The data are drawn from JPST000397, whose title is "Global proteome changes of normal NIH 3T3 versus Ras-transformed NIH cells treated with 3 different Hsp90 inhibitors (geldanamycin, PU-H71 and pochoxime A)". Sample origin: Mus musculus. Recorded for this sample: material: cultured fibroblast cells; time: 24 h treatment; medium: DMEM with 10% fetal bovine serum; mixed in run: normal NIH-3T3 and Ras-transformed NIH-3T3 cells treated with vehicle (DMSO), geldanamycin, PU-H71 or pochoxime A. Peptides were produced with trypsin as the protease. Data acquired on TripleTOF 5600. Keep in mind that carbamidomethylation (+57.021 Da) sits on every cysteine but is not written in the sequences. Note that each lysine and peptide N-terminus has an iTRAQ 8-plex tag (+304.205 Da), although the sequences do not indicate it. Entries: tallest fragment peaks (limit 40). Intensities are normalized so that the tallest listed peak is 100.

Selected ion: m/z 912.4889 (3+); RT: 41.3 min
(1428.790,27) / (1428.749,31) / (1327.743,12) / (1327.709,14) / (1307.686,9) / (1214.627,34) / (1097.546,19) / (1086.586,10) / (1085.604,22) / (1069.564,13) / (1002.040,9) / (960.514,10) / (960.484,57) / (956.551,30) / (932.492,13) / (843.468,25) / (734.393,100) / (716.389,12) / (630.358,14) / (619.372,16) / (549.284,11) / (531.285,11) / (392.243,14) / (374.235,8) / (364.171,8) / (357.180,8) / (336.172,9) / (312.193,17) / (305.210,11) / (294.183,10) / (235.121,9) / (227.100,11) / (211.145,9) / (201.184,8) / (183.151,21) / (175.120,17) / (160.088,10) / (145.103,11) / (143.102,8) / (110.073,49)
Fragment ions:
| m/z | ion |
|---|---|
| 175.120 | y1 +R |
| 531.285 | y4 +EQV |
| 630.358 | y5 +V |
| 843.468 | y7 +NV |
| 956.551 | y8 +L |
| 1085.604 | y9 +E |
| 1214.627 | y10 +E |
| 1327.709 | y11 +L |
| 1428.749 | y12 +T |
| 392.243 | b1 +S |
| 619.372 | b3 +IN |
| 734.393 | b4 +D |
| 960.484 | b6 +PE |
| 1097.546 | b7 +H |
| 549.284 | b7++ |
| 1307.686 | b9 +PL |
| 716.389 | b4-H2O |
| 932.492 | a6 |
| 211.145 | int(PL) |
| 227.100 | int(PE) |
| 312.193 | int(PLT) |
| 110.073 | imm. H |
| 305.210 | whole tag |
Leading candidate: SINDPEHPLTLEELNVVEQVR 99%
Modified residues: only the fixed ones | Formula: C112[13C]7H195N32[15N]O40 | Backbone bonds with an ion: 14 of 20 | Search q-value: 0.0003 | Source protein: Cytosolic iron-sulfur assembly component 2B (Ciao2b, Q9D187) | Location: 52-72 | Species: Mus musculus | Stretches of unproven order: I2-N3, P5-E6, P8-L9, N15-V16, E18-V20